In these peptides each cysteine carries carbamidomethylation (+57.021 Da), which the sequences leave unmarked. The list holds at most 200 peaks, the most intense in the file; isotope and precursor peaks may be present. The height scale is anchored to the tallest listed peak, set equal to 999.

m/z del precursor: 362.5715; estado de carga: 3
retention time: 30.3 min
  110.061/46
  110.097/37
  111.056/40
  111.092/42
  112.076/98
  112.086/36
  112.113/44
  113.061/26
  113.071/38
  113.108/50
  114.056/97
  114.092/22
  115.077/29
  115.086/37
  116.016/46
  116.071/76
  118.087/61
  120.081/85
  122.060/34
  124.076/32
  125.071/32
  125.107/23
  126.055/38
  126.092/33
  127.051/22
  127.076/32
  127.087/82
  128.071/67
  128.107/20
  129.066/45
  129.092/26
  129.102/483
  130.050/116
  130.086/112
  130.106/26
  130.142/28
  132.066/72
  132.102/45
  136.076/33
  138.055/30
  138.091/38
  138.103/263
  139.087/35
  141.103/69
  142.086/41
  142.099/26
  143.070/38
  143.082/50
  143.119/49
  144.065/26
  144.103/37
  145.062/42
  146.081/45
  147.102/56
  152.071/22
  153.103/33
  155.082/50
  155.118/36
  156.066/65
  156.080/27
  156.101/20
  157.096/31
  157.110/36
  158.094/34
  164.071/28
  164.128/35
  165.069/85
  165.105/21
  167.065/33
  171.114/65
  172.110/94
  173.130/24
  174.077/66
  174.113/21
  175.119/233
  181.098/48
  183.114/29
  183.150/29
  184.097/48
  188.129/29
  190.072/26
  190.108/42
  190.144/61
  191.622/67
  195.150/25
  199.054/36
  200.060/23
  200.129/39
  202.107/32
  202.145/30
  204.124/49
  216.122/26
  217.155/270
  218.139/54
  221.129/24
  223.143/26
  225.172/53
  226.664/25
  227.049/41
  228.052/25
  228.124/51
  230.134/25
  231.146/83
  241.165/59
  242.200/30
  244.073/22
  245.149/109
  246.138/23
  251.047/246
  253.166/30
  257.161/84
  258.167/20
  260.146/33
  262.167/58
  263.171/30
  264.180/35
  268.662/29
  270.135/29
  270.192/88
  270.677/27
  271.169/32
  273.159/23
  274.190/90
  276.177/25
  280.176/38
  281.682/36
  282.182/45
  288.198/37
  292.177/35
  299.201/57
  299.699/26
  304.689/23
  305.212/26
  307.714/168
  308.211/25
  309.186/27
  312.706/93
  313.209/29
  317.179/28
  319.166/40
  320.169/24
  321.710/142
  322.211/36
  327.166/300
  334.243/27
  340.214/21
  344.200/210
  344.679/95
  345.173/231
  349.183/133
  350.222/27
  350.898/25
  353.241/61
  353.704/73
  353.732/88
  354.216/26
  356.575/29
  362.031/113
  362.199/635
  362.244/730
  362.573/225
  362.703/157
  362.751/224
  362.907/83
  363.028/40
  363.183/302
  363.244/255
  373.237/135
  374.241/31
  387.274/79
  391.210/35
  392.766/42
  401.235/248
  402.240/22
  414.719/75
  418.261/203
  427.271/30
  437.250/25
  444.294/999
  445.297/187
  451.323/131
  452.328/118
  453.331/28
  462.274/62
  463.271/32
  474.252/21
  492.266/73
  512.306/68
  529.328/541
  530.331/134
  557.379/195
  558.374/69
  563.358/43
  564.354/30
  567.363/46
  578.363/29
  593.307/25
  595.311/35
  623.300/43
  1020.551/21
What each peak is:
y1+ +R: 175.119
y2+ +V: 274.190
y3+ +I: 387.274
y4+ +G: 444.294
y5+ +I: 557.379
b2+ +RL: 270.192
b3+ +M: 401.235
b4+ +K: 529.328
b5++ +I: 321.710
b6++ +G: 350.222
y1-H2O+: 157.110
y1-NH3+: 158.094
y2-NH3+: 257.161
y4-NH3+: 427.271
y5-NH3++: 270.677
b2-NH3+: 253.166
b2-NH3++: 127.087
b4-NH3+: 512.306
b5-H2O++: 312.706
a2+: 242.200
a3+: 373.237
parent+++: 362.573
imm R-NH3: 112.086
y2-NH3+ iso1: 258.167
b5-H2O++ iso1: 313.209
b5++ iso1: 322.211
parent+++ iso1: 362.907
a3+ iso1: 374.241
b3+ iso1: 402.240
y4+ iso1: 445.297
b4+ iso1: 530.331
Proposed peptide: RLMKIGIVR (99%)
Modifications: none
Theoretical neutral mass: 1084.6903 Da
Precursor error: +2.2 ppm
Matched intensity: 26%
Bonds covered: 7 of 8
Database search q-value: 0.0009
Protein: Pecanex-like protein 4 (PCNX4, Q63HM2)
Protein positions: 438-446
Organism: Homo sapiens
Residues whose order the peaks leave open: R1-L2

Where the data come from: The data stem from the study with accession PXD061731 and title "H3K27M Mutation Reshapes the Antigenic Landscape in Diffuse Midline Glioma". Species: Homo sapiens. Recorded for this sample: strain: BT245; material: cells; genotype: H3K27M mutant (parental); health: diffuse midline glioma, H3K27-altered; treatment: untreated; medium: tumour stem medium; extract: HLA class I immunoprecipitation (W6/32). Digestion: none; peptides measured without protease treatment. Note that the data were acquired on Orbitrap Exploris 480 with HCD fragmentation.